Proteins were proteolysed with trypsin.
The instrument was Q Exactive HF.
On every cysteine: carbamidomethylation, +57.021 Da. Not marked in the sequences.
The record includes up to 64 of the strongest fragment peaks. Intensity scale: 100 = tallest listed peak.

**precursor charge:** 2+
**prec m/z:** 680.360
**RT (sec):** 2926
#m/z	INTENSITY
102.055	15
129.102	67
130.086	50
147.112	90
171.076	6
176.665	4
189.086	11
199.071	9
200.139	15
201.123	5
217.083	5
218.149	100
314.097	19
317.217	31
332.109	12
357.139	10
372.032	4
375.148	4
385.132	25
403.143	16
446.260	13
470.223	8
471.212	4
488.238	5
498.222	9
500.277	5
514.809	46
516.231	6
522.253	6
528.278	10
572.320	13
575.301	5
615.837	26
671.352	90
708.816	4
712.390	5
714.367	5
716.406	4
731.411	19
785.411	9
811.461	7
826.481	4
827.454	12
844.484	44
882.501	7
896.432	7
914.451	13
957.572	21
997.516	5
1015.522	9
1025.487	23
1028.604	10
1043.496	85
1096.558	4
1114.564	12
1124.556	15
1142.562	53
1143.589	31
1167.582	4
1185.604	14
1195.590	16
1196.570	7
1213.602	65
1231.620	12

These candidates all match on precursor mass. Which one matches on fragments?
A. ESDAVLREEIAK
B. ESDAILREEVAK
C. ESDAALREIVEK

B
Matched b and y ions: 12 for A, 22 for B and 10 for C.

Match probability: 0.99
Marked peaks: 147.11 is y1+ | 218.15 is y2+ | 317.22 is y3+ | 446.26 is y4+ | 575.30 is y5+ | 731.41 is y6+ | 844.48 is y7+ | 957.57 is y8+ | 1028.60 is y9+ | 514.81 is y9++ | 572.32 is y10++ | 615.84 is y11++ | 217.08 is b2+ | 332.11 is b3+ | 403.14 is b4+ | 516.23 is b5+ | 785.41 is b7+ | 914.45 is b8+ | 1043.50 is b9+ | 522.25 is b9++ | 1142.56 is b10+ | 1213.60 is b11+ | 129.10 is y1-H2O+ | 130.09 is y1-NH3+ | 200.14 is y2-H2O+ | 201.12 is y2-NH3+ | 714.37 is y6-NH3+ | 826.48 is y7-H2O+ | 827.45 is y7-NH3+ | 199.07 is b2-H2O+ | 314.10 is b3-H2O+ | 385.13 is b4-H2O+ | 498.22 is b5-H2O+ | 896.43 is b8-H2O+ | 1025.49 is b9-H2O+ | 1124.56 is b10-H2O+ | 1195.59 is b11-H2O+ | 1196.57 is b11-NH3+ | 102.06 is a1+ | 189.09 is a2+ | 375.15 is a4+ | 1114.56 is a10+ | 1185.60 is a11+ | 671.35 is parent-H2O++ | 528.28 is int. LREE